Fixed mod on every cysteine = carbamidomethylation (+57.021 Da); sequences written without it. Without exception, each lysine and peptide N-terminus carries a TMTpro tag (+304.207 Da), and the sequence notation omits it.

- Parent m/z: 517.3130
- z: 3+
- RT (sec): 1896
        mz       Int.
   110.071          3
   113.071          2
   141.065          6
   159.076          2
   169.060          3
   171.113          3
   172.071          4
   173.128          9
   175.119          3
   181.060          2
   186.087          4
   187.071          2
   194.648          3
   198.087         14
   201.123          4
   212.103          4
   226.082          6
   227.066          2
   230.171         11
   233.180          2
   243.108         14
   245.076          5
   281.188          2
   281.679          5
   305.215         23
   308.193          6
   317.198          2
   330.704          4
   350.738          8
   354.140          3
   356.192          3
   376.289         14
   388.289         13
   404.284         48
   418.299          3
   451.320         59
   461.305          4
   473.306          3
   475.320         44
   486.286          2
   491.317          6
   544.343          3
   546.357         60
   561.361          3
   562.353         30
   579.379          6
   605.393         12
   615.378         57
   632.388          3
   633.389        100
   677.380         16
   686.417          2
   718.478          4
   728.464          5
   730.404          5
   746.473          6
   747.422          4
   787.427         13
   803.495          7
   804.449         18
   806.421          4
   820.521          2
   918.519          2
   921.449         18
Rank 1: VAASIGN[Ammonia-loss]AQK
Match probability: 0.75
Observed mass: 1548.917 Da
Explained peaks: 451.320 (y1), 579.379 (y2), 804.449 (y5), 404.284 (b1), 475.320 (b2), 546.357 (b3), 633.389 (b4), 746.473 (b5), 803.495 (b6), 562.353 (y2-NH3), 281.679 (y2-NH3 2+), 317.198 (y3-NH3 2+), 730.404 (y4-NH3), 787.427 (y5-NH3), 615.378 (b4-H2O), 728.464 (b5-H2O), 376.289 (a1), 605.393 (a4), 718.478 (a5), 141.065 (int N[Ammonia-loss]A-CO), 159.076 (int AS), 169.060 (int N[Ammonia-loss]A), 171.113 (int IG), 173.128 (int SI-CO), 201.123 (int SI), 226.082 (int GN[Ammonia-loss]A), 354.140 (int GN[Ammonia-loss]AQ), 305.215 (cleaved tag)

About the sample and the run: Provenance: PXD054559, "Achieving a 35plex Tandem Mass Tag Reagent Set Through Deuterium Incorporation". Sample: Homo sapiens. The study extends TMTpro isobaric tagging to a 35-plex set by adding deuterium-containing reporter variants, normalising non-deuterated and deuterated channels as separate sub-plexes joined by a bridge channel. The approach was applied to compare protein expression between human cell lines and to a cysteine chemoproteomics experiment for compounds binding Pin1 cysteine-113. Experimental condition: material: cells. Proteolysis: trypsin. Fragmentation technique: HCD.